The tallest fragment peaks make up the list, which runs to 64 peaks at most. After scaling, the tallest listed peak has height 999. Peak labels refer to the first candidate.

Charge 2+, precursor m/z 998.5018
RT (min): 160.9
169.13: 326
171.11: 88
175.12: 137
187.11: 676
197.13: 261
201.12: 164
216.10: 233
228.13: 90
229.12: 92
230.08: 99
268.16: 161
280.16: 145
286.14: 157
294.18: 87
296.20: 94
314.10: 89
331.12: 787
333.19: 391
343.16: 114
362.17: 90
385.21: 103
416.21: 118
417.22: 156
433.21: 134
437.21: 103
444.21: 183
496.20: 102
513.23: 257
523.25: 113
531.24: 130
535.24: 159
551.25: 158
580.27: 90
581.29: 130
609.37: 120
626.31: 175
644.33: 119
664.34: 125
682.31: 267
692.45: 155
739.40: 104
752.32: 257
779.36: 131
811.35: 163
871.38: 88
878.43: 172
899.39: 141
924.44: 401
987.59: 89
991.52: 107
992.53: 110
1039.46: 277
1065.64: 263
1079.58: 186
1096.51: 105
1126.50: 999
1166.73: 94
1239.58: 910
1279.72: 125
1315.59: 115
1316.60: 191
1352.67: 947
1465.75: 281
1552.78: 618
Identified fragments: 175.12 (y1); 333.19 (y3); 535.24 (y5); 682.31 (y6); 811.35 (y7); 924.44 (y8); 1039.46 (y9); 1126.50 (y10); 1239.58 (y11); 1352.67 (y12); 1465.75 (y13); 1552.78 (y14); 216.10 (b2); 331.12 (b3); 444.21 (b4); 531.24 (b5); 644.33 (b6); 314.10 (b3-17); 513.23 (b5-18); 626.31 (b6-18); 739.40 (b7-18); 416.21 (a4); 201.12 (int IS); 229.12 (int N(+0.98)I); 230.08 (int NN(+0.98)); 343.16 (int NN(+0.98)I)
Likeliest peptide: TNN(+0.98)ISILLSDLEFSDTGR
Estimated confidence: fairly confident, 90%
Next best: TN(+0.98)NISILLSDLEFSDTGR - doubtful, 5%
The site of the modification is ambiguous.
Modified residues: deamidation on N3
Monoisotopic mass: 1994.9797 Da
Bond coverage: 14 of 17
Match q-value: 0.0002
Protein: Sodium channel regulatory subunit beta-4 (Scn4b, Q7M729)
Protein positions: 111-128
Precursor neutral mass: 1994.989 Da
Order taken from the database: T1-N2, S14-D15, T16-G17

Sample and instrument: Sample origin: Mus musculus. Experimental condition: genotype: wild type. Protein cleavage by trypsin. MS/MS on Q Exactive Plus, fragmentation by HCD.